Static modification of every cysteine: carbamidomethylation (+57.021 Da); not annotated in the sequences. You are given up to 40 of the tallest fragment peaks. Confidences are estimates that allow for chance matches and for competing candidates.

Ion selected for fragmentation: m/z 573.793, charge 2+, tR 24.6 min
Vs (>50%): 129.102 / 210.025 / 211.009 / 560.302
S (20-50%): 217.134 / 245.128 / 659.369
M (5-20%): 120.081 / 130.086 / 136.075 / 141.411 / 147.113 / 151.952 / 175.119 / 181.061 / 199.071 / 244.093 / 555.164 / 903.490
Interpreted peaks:
147.113	y1
560.302	y5
659.369	y6
903.490	y8
244.093	b2
129.102	y1-H2O
130.086	y1-NH3
120.081	imm. F
Ranking:
- ENPFVPTNTK: strong
Chemical formula: C51H79N13O17
Calculated monoisotopic mass: 1145.5717 Da
Intensity explained: 38%
Bonds covered: 4 of 9
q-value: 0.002
Residues whose order the peaks leave open: E1-N2, P3-F4, P6-T9

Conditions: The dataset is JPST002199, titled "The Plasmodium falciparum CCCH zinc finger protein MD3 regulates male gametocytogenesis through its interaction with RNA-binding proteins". Sample details: organism: Plasmodium falciparum. Proteins were proteolysed with trypsin. Dissociation method: HCD.